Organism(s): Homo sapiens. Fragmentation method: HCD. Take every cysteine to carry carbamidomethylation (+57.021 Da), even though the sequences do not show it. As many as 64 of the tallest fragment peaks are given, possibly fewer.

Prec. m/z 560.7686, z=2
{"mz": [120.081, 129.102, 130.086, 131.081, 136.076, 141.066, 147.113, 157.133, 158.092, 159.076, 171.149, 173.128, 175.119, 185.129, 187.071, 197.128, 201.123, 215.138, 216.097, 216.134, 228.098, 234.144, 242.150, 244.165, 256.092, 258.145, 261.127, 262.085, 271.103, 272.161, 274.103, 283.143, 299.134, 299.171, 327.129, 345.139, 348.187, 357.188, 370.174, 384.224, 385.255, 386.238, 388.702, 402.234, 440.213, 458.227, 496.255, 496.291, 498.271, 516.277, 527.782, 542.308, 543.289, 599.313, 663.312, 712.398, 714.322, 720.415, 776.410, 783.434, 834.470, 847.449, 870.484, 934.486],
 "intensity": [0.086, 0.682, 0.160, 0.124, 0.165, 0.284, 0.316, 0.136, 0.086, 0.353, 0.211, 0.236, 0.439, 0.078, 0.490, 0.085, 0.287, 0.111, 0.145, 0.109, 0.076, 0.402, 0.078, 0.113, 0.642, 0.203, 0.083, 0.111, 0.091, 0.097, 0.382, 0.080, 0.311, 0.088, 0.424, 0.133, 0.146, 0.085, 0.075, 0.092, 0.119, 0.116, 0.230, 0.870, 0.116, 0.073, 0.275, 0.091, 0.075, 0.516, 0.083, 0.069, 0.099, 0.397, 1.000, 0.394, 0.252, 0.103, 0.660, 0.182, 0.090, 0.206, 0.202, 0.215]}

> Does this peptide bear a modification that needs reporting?
Yes, namely oxidation on M6.

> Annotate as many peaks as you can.
mz,ion
147.113,y1 +K
234.144,y2 +S
402.234,y4 +PA
516.277,y5 +N
663.312,y6 +M[+15.9949]
388.702,y7 2+ +I
187.071,b2 +AD
274.103,b3 +S
345.139,b4 +A
458.227,b5 +I
129.102,y1-H2O
130.086,y1-NH3
216.134,y2-H2O
384.224,y4-H2O
498.271,y5-H2O
599.313,y6-CH4SO
712.398,y7-CH4SO
783.434,y8-CH4SO
256.092,b3-H2O
327.129,b4-H2O
440.213,b5-H2O
159.076,a2
157.133,internal AI-CO
185.129,internal AI
261.127,internal IM[+15.9949]
262.085,internal M[+15.9949]N
272.161,internal SAI
370.174,internal NPAS

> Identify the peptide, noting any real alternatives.
#1 ADSAIM[+15.9949]NPASK 0.99